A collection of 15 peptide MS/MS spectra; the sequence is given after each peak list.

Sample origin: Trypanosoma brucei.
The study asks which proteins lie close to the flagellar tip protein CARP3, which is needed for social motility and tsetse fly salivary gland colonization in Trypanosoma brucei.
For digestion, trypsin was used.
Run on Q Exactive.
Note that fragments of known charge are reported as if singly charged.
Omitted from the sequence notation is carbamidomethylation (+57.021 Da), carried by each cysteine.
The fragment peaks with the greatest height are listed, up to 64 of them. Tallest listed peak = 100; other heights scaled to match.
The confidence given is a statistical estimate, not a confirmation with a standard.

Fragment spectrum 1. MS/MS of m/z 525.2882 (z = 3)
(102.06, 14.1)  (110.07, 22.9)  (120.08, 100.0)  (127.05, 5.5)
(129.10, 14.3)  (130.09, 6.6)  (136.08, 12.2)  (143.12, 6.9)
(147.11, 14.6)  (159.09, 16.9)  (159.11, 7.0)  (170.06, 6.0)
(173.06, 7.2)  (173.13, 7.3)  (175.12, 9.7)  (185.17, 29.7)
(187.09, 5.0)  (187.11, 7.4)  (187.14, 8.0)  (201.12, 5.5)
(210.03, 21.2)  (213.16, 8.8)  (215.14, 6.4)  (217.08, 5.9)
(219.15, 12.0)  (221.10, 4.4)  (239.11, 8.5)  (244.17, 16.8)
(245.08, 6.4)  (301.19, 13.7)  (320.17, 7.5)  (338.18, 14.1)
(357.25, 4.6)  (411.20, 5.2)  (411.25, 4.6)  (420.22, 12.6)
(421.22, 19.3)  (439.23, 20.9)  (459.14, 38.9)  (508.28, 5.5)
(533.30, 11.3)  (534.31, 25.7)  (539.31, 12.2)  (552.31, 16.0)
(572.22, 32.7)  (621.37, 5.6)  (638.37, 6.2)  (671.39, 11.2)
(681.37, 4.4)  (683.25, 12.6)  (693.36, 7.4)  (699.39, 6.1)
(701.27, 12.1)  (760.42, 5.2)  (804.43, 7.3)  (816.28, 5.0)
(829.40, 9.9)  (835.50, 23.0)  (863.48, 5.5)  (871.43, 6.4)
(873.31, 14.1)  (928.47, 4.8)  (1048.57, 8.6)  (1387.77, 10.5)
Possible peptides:
- WYRPPEVLLGSTR, probability 90%
Backbone bonds with an ion: 6 of 12
Species: Trypanosoma brucei
Neutral mass: 1572.843 Da
Fragment matches: {"Imm-E": 102.06, "Imm-Y": 136.08, "Imm-W": 159.09, "y1": 175.12, "y4": 420.22, "y5": 533.30, "b6": 829.40, "b7": 928.47, "y12": 1387.77}

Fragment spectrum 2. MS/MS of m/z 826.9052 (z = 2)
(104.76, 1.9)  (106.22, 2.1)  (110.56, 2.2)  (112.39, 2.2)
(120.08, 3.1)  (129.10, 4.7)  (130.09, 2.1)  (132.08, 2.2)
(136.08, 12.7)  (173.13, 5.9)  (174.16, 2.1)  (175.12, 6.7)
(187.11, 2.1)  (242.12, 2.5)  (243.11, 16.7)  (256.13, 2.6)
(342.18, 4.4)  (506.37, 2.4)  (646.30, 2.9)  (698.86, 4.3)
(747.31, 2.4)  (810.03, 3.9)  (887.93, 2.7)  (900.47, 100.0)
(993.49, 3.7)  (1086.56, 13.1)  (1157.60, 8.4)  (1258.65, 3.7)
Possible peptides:
- SSGYTASVPWSVQQR, probability 90%
Backbone bonds with an ion: 5 of 14
Species: Trypanosoma brucei
Neutral mass: 1651.796 Da
Fragment matches: {"Imm-Y": 136.08, "y1": 175.12, "SV internal": 187.11, "y7": 900.47, "y9": 1086.56, "y10": 1157.60, "y11": 1258.65}

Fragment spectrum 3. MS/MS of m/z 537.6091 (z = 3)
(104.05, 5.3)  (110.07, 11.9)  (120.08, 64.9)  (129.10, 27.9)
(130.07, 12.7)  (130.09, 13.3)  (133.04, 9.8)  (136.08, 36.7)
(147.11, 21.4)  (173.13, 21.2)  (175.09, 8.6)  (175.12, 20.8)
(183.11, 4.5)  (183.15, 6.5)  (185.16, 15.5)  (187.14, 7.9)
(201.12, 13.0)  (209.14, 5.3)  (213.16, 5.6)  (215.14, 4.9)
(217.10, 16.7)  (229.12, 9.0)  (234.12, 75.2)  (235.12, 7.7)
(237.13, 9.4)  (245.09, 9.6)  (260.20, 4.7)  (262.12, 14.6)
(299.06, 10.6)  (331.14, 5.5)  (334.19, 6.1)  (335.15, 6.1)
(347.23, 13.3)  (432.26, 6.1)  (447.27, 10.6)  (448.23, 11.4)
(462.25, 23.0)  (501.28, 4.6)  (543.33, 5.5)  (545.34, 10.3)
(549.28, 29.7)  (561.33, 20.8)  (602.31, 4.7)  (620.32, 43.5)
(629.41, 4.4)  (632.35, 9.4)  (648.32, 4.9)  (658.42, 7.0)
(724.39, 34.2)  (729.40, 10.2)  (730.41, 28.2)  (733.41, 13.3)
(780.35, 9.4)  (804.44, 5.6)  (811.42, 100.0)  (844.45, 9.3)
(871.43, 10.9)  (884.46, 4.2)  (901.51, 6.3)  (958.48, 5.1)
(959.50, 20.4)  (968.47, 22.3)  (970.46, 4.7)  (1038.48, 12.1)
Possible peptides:
- LPHVPISSCATLCR, probability 99%
Backbone bonds with an ion: 7 of 13
Species: Trypanosoma brucei
Neutral mass: 1609.805 Da
Fragment matches: {"Imm-H": 110.07, "Imm-C(cam)": 133.04, "y1": 175.12, "a2": 183.15, "y2": 335.15, "b4": 447.27, "y3": 448.23, "y4": 549.28, "y5-H2O": 602.31, "y5": 620.32, "y6": 780.35}

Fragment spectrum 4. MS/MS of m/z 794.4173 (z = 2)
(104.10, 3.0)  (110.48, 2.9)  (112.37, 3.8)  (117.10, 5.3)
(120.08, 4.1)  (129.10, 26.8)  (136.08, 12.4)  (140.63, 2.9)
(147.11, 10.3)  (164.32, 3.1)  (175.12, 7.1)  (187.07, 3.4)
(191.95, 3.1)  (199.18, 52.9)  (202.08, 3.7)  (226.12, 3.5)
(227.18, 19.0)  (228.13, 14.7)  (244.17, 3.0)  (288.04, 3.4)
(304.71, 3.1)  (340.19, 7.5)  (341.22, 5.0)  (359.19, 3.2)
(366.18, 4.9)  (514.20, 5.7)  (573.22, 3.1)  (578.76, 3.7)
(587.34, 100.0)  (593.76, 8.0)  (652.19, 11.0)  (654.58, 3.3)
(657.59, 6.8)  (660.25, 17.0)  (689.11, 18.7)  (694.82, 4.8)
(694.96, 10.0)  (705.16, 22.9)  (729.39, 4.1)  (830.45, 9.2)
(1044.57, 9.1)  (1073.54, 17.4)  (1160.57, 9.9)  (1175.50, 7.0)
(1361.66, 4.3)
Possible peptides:
- LINSSGGEGSVPLETK, probability 90%
Backbone bonds with an ion: 7 of 15
Species: Trypanosoma brucei
Neutral mass: 1586.820 Da
Fragment matches: {"y1-H2O": 129.10, "y1": 147.11, "GE internal": 187.07, "a2": 199.18, "NS internal": 202.08, "b2": 227.18, "IN internal": 228.13, "PLE internal": 340.19, "b3": 341.22, "y3-H2O": 359.19, "y5": 587.34, "y8": 830.45, "y11": 1073.54, "y12": 1160.57, "y14": 1361.66}

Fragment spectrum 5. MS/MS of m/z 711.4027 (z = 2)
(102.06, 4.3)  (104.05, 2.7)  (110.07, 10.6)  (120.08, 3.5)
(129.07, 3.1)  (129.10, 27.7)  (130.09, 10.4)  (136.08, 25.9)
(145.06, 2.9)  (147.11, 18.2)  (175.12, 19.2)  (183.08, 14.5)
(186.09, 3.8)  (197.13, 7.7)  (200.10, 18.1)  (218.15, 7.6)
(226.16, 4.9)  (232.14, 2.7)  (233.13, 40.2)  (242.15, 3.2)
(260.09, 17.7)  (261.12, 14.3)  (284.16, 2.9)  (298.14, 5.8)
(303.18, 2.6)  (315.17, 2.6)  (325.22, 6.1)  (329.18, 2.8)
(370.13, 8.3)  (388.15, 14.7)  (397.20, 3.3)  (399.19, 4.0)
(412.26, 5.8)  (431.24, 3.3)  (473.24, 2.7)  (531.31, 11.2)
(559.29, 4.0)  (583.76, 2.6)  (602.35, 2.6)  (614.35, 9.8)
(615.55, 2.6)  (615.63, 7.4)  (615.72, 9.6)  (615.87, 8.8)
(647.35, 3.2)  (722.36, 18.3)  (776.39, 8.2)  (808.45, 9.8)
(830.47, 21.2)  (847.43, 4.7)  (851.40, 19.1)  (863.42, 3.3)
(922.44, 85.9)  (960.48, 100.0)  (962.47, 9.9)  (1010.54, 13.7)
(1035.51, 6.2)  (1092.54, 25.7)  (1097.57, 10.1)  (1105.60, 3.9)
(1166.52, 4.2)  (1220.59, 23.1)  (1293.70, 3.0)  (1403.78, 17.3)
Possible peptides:
- KPVSPAEVPAEVAK, probability 90%
Backbone bonds with an ion: 8 of 13
Species: Trypanosoma brucei
Neutral mass: 1420.791 Da
Fragment matches: {"Imm-E": 102.06, "y1-H2O": 129.10, "y1-NH3": 130.09, "y1": 147.11, "y2": 218.15, "b2": 226.16, "b3": 325.22, "b4": 412.26, "y6": 614.35, "y13²⁺": 647.35, "b8": 808.45, "y10": 1010.54, "y11": 1097.57, "b11": 1105.60, "y13": 1293.70}

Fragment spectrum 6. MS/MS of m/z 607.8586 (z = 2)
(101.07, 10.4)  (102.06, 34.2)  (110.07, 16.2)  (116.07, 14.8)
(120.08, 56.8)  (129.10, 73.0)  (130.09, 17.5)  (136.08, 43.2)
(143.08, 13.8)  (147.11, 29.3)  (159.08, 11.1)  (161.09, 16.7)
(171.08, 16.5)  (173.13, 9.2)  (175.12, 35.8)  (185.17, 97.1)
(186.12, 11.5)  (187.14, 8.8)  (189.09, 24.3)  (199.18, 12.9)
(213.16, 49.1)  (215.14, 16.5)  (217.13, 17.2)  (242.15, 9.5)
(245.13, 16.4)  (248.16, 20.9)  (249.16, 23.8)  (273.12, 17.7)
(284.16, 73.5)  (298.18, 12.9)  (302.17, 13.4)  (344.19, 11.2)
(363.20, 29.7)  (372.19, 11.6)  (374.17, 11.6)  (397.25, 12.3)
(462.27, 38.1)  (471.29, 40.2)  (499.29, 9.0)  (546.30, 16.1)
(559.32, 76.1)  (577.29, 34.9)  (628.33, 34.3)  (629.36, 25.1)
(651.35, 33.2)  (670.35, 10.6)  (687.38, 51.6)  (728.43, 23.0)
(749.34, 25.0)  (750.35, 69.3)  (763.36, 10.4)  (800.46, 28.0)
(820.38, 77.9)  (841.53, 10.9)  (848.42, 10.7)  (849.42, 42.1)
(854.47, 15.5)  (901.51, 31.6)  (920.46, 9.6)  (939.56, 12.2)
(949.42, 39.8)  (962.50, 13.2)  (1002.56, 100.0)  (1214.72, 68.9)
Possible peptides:
- IVTTIQPSLSR, probability 99%
Backbone bonds with an ion: 7 of 10
Species: Trypanosoma brucei
Neutral mass: 1213.703 Da
Fragment matches: {"Imm-Q": 101.07, "y1": 175.12, "a2": 185.17, "b2": 213.16, "VTT-H2O internal": 284.16, "PSL internal": 298.18, "VTT internal": 302.17, "y6²⁺": 344.19, "b4-H2O": 397.25, "y4": 462.27, "y5": 559.32, "y6-NH3": 670.35, "y6": 687.38, "y7": 800.46, "y8": 901.51, "y9": 1002.56, "p": 1214.72}

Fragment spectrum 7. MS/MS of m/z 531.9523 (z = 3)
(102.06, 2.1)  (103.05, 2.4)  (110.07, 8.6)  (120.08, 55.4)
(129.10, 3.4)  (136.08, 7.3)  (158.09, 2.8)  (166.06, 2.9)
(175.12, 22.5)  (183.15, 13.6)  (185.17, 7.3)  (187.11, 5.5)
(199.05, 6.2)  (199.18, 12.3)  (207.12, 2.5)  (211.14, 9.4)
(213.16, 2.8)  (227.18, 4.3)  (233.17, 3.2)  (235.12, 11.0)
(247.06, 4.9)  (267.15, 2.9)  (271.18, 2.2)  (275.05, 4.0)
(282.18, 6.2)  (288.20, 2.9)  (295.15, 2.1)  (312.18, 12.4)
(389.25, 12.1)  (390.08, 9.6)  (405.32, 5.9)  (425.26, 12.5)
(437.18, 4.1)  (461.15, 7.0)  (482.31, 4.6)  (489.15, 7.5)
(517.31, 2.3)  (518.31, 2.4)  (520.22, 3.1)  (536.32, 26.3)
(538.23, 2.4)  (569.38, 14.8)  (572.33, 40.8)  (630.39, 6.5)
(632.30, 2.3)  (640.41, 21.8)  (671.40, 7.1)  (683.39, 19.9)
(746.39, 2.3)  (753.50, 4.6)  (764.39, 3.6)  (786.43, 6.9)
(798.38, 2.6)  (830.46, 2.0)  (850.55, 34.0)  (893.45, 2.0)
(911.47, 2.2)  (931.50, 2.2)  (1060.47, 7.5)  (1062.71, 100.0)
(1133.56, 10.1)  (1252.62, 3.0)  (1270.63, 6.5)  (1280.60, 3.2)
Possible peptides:
- ILPHSDTFFFTLR, probability 99%
Backbone bonds with an ion: 10 of 12
Species: Trypanosoma brucei
Neutral mass: 1592.835 Da
Fragment matches: {"Imm-H": 110.07, "Imm-F": 120.08, "y1-NH3": 158.09, "y1": 175.12, "a2": 199.18, "b2": 227.18, "y2-NH3": 271.18, "y2": 288.20, "y3": 389.25, "PHSD internal": 437.18, "y4-H2O": 518.31, "y4": 536.32, "PHSDT internal": 538.23, "y5": 683.39, "b7-H2O": 746.39, "b7": 764.39, "y6": 830.46, "b8-H2O": 893.45, "b8": 911.47, "y7": 931.50, "y9": 1133.56, "y10-H2O": 1252.62, "y10": 1270.63}

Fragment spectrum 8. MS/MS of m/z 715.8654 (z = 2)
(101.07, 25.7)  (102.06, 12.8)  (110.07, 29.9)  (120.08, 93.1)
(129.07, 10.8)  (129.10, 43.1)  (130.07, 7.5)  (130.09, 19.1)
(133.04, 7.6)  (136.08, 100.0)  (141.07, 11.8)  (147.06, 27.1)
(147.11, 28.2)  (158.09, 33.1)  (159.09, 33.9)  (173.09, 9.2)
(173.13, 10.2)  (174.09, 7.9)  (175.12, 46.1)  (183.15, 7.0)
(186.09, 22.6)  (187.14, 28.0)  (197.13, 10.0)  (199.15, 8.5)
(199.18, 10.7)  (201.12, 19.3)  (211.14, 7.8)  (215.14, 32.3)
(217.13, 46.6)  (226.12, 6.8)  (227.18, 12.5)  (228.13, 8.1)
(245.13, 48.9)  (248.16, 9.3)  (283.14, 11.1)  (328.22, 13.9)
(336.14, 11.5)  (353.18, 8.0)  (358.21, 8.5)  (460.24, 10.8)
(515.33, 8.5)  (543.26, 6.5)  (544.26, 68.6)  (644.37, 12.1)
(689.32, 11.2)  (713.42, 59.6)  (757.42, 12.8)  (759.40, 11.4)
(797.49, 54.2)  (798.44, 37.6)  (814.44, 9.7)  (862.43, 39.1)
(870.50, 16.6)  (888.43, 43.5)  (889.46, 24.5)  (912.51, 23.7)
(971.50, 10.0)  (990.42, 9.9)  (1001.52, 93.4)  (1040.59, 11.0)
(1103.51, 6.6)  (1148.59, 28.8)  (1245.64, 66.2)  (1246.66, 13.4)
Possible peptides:
- NAPFLEDEVLQR, probability 99%
Backbone bonds with an ion: 8 of 11
Species: Trypanosoma brucei
Neutral mass: 1429.716 Da
Fragment matches: {"Imm-Q": 101.07, "Imm-E": 102.06, "Imm-F": 120.08, "a2": 158.09, "y1": 175.12, "b2": 186.09, "b3": 283.14, "PFL internal": 358.21, "y4": 515.33, "y5": 644.37, "y6": 759.40, "y7": 888.43, "y8": 1001.52, "y9": 1148.59, "y10": 1245.64}

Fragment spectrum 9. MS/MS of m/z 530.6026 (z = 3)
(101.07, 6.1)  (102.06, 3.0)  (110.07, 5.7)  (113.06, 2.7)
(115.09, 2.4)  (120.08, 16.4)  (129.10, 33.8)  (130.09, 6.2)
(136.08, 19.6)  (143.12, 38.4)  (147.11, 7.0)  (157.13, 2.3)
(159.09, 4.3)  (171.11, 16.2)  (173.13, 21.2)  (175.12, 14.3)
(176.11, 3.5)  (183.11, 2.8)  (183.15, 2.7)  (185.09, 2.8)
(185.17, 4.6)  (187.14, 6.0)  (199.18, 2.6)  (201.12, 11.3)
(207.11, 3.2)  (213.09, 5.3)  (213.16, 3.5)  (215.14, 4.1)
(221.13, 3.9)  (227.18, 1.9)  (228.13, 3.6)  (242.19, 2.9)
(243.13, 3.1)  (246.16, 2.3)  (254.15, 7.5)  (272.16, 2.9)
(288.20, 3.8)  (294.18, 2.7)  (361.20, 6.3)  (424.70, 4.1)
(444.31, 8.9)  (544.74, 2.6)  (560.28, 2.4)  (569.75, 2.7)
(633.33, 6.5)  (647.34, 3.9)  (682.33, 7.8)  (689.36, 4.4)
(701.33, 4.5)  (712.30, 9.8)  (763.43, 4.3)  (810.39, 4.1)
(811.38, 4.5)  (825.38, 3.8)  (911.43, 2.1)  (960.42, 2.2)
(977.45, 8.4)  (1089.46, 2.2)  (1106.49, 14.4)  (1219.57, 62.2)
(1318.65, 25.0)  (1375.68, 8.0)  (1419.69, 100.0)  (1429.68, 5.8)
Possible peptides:
- AVTVLEEECDRLR, probability 99%
Backbone bonds with an ion: 9 of 12
Species: Trypanosoma brucei
Neutral mass: 1588.786 Da
Fragment matches: {"Imm-E": 102.06, "a2": 143.12, "b2": 171.11, "VT-CO internal": 173.13, "y1": 175.12, "VT-H2O internal": 183.11, "VL-CO internal": 185.17, "VT internal": 201.12, "VL internal": 213.16, "LE-CO internal": 215.14, "LE internal": 243.13, "b3-H2O": 254.15, "b3": 272.16, "y2": 288.20, "y6²⁺": 424.70, "y3": 444.31, "y8-H2O²⁺": 544.74, "y7-NH3": 960.42, "y7": 977.45, "y8-NH3": 1089.46, "y8": 1106.49, "y9": 1219.57, "y10": 1318.65, "y11": 1419.69}

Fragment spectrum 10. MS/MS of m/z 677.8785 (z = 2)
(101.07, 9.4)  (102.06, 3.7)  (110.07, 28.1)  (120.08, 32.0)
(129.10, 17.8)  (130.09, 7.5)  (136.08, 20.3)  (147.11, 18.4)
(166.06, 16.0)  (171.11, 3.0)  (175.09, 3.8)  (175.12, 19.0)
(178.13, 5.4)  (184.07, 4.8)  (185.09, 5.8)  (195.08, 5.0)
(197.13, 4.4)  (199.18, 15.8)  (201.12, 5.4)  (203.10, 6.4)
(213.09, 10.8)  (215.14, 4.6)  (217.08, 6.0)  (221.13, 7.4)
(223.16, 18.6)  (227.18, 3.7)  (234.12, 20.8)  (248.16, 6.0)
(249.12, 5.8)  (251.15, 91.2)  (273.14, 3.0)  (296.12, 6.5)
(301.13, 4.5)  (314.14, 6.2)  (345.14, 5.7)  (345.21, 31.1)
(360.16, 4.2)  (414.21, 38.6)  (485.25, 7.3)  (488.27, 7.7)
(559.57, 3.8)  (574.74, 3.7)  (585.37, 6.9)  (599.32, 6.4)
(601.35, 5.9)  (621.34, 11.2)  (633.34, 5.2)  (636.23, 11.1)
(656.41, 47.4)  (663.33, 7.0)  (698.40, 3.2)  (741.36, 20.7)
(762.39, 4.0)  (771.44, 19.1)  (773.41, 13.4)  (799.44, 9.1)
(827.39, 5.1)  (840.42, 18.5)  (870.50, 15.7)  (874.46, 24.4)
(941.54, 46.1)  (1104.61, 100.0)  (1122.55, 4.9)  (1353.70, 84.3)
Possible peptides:
- LHYAVDAPLSIR, probability 99%
Backbone bonds with an ion: 8 of 11
Species: Trypanosoma brucei
Neutral mass: 1353.742 Da
Fragment matches: {"Imm-H": 110.07, "Imm-Y": 136.08, "AV internal": 171.11, "y1": 175.12, "LS internal": 201.12, "a2": 223.16, "b2": 251.15, "HY-CO internal": 273.14, "HY internal": 301.13, "b3": 414.21, "b4": 485.25, "y5": 585.37, "y11²⁺": 621.34, "y6": 656.41, "y7": 771.44, "y8": 870.50, "y9": 941.54, "y10": 1104.61}

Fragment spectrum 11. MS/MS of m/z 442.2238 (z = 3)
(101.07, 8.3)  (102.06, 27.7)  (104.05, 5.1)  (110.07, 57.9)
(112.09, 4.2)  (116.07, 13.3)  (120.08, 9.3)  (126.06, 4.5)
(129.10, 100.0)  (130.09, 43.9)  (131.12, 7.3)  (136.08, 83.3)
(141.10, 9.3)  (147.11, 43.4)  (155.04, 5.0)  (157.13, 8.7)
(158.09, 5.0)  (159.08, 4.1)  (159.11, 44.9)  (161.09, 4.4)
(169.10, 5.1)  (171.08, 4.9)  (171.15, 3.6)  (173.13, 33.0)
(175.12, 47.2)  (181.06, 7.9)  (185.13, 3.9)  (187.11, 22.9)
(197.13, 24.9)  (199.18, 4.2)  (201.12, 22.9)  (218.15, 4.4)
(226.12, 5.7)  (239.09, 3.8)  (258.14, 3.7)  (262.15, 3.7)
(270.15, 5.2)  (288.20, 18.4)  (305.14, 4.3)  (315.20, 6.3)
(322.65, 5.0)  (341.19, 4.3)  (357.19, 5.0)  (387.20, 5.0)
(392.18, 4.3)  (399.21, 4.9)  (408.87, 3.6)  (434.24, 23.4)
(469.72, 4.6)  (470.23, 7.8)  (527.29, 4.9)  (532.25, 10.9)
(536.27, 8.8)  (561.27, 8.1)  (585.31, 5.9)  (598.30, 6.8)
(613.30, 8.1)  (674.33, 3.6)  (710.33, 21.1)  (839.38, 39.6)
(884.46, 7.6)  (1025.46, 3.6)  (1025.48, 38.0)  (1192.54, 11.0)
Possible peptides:
- VSLSVESSHHSR, probability 99%
Backbone bonds with an ion: 10 of 11
Species: Trypanosoma brucei
Neutral mass: 1323.650 Da
Fragment matches: {"Imm-E": 102.06, "Imm-H": 110.07, "Imm-R-NH3": 112.09, "y1-NH3": 158.09, "a2": 159.11, "b2-H2O": 169.10, "y1": 175.12, "b2": 187.11, "y2": 262.15, "y3": 399.21, "y8²⁺": 469.72, "y4": 536.27, "y10-NH3²⁺": 561.27, "y11²⁺": 613.30, "y6": 710.33, "y7": 839.38, "y9": 1025.48}

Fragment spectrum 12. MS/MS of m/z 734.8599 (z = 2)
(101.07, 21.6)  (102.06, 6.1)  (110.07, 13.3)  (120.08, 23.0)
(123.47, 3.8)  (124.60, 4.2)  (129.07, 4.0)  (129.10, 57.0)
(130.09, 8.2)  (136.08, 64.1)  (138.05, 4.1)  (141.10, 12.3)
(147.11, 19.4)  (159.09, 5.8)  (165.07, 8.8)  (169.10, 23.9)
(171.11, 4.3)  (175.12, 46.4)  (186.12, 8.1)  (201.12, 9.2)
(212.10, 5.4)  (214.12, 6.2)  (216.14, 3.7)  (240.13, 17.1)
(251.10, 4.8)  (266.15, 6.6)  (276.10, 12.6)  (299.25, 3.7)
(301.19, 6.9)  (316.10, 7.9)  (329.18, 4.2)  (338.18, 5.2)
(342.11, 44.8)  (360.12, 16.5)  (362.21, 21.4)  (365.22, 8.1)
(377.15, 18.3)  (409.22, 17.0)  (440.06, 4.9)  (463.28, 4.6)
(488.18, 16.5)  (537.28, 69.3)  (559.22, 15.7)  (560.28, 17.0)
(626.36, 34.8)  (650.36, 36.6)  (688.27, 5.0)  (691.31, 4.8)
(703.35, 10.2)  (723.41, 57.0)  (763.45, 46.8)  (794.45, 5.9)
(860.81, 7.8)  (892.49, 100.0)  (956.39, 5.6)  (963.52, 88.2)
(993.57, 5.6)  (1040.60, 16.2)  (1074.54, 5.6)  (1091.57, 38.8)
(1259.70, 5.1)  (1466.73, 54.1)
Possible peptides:
- ETM[+15.9949]QAELIQAYR, probability 99%
Backbone bonds with an ion: 8 of 11
Neutral mass: 1467.705 Da
Fragment matches: {"Imm-Q": 101.07, "a1": 102.06, "Imm-Y": 136.08, "y1": 175.12, "M[+15.9949]Q internal": 276.10, "y2": 338.18, "b3-H2O": 360.12, "TM[+15.9949]Q internal": 377.15, "y3": 409.22, "b4-H2O": 488.18, "y4": 537.28, "b5-H2O": 559.22, "y5": 650.36, "b6-H2O": 688.27, "y6": 763.45, "y7": 892.49, "y8": 963.52}

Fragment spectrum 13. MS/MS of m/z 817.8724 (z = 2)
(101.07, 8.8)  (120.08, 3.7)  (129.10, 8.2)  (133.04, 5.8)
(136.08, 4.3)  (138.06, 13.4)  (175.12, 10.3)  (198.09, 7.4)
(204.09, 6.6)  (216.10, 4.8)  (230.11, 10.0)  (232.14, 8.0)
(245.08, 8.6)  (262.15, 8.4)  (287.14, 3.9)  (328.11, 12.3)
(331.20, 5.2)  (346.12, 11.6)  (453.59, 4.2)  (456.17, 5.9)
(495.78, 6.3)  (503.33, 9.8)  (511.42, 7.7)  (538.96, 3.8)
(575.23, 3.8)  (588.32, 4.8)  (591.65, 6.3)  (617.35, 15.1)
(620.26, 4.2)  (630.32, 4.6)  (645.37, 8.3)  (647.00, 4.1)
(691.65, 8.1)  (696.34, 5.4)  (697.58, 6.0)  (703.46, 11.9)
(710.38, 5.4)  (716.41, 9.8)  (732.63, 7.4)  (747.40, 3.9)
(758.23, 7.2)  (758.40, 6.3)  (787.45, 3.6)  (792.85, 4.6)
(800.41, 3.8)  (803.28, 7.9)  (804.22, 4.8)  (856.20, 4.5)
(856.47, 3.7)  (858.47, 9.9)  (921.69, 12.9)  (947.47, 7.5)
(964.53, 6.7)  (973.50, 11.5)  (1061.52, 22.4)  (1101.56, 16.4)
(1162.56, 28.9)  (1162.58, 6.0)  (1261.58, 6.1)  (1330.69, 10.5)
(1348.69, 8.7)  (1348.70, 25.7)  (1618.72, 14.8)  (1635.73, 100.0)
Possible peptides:
- AAACCGADAAAGGTVVGR, probability 90%
Backbone bonds with an ion: 9 of 17
Species: Trypanosoma brucei
Neutral mass: 1633.730 Da
Fragment matches: {"Imm-C(cam)": 133.04, "y1": 175.12, "y2": 232.14, "y7": 645.37, "y8": 716.41, "y9": 787.45, "y10": 858.47, "y11": 973.50, "y13": 1101.56, "y14": 1261.58}

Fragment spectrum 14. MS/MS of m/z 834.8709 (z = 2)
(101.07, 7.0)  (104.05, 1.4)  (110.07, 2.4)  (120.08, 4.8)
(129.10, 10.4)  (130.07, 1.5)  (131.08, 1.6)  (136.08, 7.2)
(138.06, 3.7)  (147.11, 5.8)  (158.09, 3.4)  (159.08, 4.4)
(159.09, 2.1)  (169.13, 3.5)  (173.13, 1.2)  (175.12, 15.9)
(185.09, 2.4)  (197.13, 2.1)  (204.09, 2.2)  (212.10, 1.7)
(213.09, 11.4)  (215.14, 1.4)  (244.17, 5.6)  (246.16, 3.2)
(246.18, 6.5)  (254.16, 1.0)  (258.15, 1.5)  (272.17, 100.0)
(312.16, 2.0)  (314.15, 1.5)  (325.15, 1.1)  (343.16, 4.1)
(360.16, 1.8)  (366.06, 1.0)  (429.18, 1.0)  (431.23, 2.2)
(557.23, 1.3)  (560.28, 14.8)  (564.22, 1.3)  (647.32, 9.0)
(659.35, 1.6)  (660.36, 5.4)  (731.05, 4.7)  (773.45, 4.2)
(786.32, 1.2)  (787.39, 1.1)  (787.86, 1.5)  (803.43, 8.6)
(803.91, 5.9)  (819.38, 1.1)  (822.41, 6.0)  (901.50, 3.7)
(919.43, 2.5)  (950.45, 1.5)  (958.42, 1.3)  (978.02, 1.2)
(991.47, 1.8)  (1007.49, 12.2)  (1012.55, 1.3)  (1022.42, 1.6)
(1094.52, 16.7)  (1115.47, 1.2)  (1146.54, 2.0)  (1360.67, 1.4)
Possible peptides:
- VPDFSGM[+15.9949]GSQPYDPR, probability 90%
Backbone bonds with an ion: 6 of 14
Species: Trypanosoma brucei
Neutral mass: 1667.727 Da
Fragment matches: {"Imm-Q": 101.07, "Imm-M": 104.05, "Imm-F": 120.08, "Imm-Y": 136.08, "y1-NH3": 158.09, "a2": 169.13, "y1": 175.12, "PD-CO internal": 185.09, "b2": 197.13, "PD internal": 213.09, "y2-H2O": 254.16, "y2": 272.17, "b3": 312.16, "PDF internal": 360.16, "y5": 647.32, "y8": 919.43, "b10": 1022.42}

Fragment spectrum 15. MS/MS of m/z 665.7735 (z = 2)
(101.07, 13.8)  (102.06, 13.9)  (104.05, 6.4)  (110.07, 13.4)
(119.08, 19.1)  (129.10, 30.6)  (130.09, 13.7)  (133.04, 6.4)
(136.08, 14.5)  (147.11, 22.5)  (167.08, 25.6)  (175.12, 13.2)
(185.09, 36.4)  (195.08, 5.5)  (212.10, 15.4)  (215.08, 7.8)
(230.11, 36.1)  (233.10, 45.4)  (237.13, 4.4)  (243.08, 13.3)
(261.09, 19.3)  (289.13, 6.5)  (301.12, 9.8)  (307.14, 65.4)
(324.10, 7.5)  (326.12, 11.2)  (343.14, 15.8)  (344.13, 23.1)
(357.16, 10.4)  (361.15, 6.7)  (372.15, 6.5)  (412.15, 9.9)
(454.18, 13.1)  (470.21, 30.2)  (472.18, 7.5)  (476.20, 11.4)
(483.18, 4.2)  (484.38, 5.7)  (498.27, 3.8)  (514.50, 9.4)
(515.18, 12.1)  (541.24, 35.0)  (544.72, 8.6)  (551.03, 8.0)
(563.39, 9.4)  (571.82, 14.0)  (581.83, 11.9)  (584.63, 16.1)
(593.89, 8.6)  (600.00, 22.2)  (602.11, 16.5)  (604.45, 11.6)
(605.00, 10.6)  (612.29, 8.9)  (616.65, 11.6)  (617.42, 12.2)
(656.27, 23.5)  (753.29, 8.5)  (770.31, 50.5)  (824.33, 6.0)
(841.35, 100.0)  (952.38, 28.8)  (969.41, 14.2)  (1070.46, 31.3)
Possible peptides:
- EMTQANDAYCK, probability 99%
Backbone bonds with an ion: 9 of 10
Species: Trypanosoma brucei
Neutral mass: 1329.532 Da
Fragment matches: {"Imm-Q": 101.07, "a1": 102.06, "Imm-M": 104.05, "y1-H2O": 129.10, "y1-NH3": 130.09, "Imm-C(cam)": 133.04, "Imm-Y": 136.08, "y1": 147.11, "TQ-H2O internal": 212.10, "TQ internal": 230.11, "a2": 233.10, "b2-H2O": 243.08, "b2": 261.09, "y2-H2O": 289.13, "AND internal": 301.12, "y2": 307.14, "YC internal": 324.10, "MTQ-H2O internal": 343.14, "b3-H2O": 344.13, "MTQ internal": 361.15, "ANDA internal": 372.15, "y3": 470.21, "b4-H2O": 472.18, "y8-H2O²⁺": 476.20, "y4": 541.24, "y5": 656.27, "y6-NH3": 753.29, "y6": 770.31, "y7-NH3": 824.33, "y7": 841.35, "y8-NH3": 952.38, "y8": 969.41, "y9": 1070.46}